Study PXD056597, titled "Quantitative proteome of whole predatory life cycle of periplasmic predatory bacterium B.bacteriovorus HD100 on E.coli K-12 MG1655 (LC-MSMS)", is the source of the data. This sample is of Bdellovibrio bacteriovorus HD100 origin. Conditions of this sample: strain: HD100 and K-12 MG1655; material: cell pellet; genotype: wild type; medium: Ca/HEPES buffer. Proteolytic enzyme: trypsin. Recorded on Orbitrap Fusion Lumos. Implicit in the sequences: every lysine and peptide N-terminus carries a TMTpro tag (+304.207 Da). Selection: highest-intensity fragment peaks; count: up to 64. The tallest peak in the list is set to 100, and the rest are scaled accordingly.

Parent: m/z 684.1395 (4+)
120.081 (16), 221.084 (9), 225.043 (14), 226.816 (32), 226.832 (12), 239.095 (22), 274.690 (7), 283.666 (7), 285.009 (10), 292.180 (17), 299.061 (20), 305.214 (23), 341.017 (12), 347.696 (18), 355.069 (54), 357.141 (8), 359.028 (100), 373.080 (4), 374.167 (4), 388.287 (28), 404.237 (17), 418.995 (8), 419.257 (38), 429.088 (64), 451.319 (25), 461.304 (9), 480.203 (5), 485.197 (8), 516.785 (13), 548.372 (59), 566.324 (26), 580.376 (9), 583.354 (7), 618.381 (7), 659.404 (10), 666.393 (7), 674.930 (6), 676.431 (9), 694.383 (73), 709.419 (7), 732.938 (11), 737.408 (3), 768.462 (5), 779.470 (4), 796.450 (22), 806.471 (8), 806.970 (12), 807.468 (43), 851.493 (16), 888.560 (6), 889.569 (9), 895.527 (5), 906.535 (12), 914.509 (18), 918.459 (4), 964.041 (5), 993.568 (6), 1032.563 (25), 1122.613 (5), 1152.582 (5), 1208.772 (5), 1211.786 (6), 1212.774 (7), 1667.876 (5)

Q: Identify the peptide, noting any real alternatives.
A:
1) NFQLVSEFKPSGDQPK, probability 0.99

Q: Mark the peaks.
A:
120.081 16 immonium F
221.084 9 unassigned
225.043 14 unassigned
226.816 32 unassigned
226.832 12 unassigned
239.095 22 unassigned
274.690 7 y2++
283.666 7 unassigned
285.009 10 unassigned
292.180 17 unassigned
299.061 20 unassigned
305.214 23 whole tag
341.017 12 unassigned
347.696 18 unassigned
355.069 54 unassigned
357.141 8 int. PSGD
359.028 100 unassigned
373.080 4 unassigned
374.167 4 unassigned
388.287 28 unassigned
404.237 17 unassigned
418.995 8 unassigned
419.257 38 b1+
429.088 64 unassigned
451.319 25 y1+
461.304 9 unassigned
480.203 5 unassigned
485.197 8 int. PSGDQ
516.785 13 y7++
548.372 59 y2+
566.324 26 b2+
580.376 9 int. FK
583.354 7 unassigned
618.381 7 unassigned
659.404 10 y3-NH3+
666.393 7 a3+
674.930 6 unassigned
676.431 9 y3+
694.383 73 b3+
709.419 7 int. EFK
732.938 11 y8++
737.408 3 unassigned
768.462 5 unassigned
779.470 4 a4+
796.450 22 int. SEFK
806.471 8 y9++
806.970 12 y9++ isotope
807.468 43 b4+
851.493 16 b9++
888.560 6 unassigned
889.569 9 unassigned
895.527 5 unassigned
906.535 12 b5+
914.509 18 y11++
918.459 4 unassigned
964.041 5 y12++
993.568 6 b6+
1032.563 25 y7+
1122.613 5 b7+
1152.582 5 unassigned
1208.772 5 unassigned
1211.786 6 unassigned
1212.774 7 unassigned
1667.876 5 unassigned